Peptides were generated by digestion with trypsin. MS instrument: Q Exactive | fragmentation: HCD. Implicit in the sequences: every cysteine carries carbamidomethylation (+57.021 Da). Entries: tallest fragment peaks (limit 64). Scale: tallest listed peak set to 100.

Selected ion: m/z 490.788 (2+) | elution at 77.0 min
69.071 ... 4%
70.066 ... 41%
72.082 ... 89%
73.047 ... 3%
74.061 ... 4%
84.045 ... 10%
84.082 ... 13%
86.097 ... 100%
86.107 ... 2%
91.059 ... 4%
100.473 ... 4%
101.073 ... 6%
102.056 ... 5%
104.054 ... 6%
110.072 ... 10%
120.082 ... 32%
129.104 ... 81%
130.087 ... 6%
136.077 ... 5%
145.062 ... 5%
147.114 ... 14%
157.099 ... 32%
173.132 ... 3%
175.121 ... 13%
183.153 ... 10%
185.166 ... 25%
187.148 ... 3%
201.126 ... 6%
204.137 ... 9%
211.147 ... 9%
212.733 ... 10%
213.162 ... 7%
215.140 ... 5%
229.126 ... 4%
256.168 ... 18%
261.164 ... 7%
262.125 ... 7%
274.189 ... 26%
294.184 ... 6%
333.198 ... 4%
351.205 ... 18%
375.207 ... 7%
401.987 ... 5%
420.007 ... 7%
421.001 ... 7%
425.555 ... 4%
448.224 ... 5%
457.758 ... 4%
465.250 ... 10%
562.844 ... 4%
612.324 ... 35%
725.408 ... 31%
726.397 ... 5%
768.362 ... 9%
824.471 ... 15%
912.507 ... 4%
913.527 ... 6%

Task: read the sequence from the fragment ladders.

The precursor ion at m/z 490.788 carries charge 2+, so its neutral mass is 979.561 Da.

Start at 19.018 (water plus a proton) and follow the y series from the C-terminus:
y1 147.114: +128.096 = K
y2 204.137: +57.023 = G
y3 351.205: +147.068 = F
y4 465.250: +114.045 = N
y5 612.324: +147.074 = F
y6 725.408: +113.084 = L/I
y7 824.471: +99.063 = V
Final y -> MH+: 156.10 = a gap that may be R, or G + V (this step gives no order)

b fragments, read from the N-terminus, starting with one proton (1.007):
b? 157.099: +156.092 = a gap that may be R, or G + V (this step gives no order)
b? 256.168: +99.069 = V

These singly charged ions give only part of the sequence: {156.092}VLFNFGK. Read L as L or I.

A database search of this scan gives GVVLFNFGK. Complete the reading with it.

GV accounts for the 156.092 gap (calc. 156.090).
The whole peptide comes to 979.549 Da, against 979.561 measured.

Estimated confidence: almost certain
What each peak is: 147.114 -> y1, 204.137 -> y2, 351.205 -> y3, 465.250 -> y4, 612.324 -> y5, 725.408 -> y6, 824.471 -> y7, 157.099 -> b2, 256.168 -> b3, 130.087 -> y1-NH3, 333.198 -> y3-H2O, 448.224 -> y4-NH3, 129.104 -> a2, 185.166 -> internal-VL-CO, 213.162 -> internal-VL, 261.164 -> internal-LF, 375.207 -> internal-LFN, 72.082 -> imm(V), 84.082 -> imm(K-NH3), 86.097 -> imm(L/I), 120.082 -> imm(F)